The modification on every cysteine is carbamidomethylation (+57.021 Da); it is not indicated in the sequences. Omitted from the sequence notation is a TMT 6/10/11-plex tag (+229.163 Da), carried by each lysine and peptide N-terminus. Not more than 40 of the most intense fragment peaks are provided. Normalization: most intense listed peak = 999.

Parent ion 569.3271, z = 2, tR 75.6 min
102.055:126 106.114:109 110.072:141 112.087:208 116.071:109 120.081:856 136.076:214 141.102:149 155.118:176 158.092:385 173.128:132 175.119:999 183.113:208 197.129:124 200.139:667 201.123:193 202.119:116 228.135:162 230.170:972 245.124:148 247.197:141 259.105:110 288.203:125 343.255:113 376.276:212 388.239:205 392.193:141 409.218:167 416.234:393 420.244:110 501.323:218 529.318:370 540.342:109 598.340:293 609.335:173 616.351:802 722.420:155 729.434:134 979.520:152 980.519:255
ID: GEISIFSR
Match probability: 99%
Elemental formula: C48[13C]4H85N12[15N]O15; Calculated monoisotopic mass: 1136.6393 Da; Intensity explained: 69%; Bond coverage: 5 of 7; Protein's organism: Drosophila melanogaster; Precursor neutral mass: 1136.640 Da
Annotated peaks:
175.12  y1
409.22  y3
609.34  y5
722.42  y6
416.23  b2
529.32  b3
616.35  b4
729.43  b5
158.09  y1-NH3
245.12  y2-NH3
392.19  y3-NH3
598.34  b4-H2O
388.24  a2
501.32  a3
173.13  int(IS-CO)
183.11  int(IS-H2O)
201.12  int(IS)
102.06  imm E
112.09  imm R-NH3
120.08  imm F
230.17  intact tag

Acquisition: The sample analysed here came from Drosophila melanogaster. EdU pulse (about 10 min) or thymidine chase (30 min), formaldehyde fixation, click biotinylation, streptavidin capture; trypsin digestion, TMT10plex labelling, MudPIT LC-MS/MS on Exploris 480 (embryos) or Q Exactive HF (S2 cells), Proteome Discoverer search results. Sample conditions: material: whole embryos; time: 3-5 h after egg laying (post-MZT); extract: iPOND streptavidin pull-down of EdU-labelled nascent chromatin; multiplexed conditions: EdU pulse and thymidine chase replicates. The peptides come from proteins digested with trypsin. The data were collected using HCD fragmentation.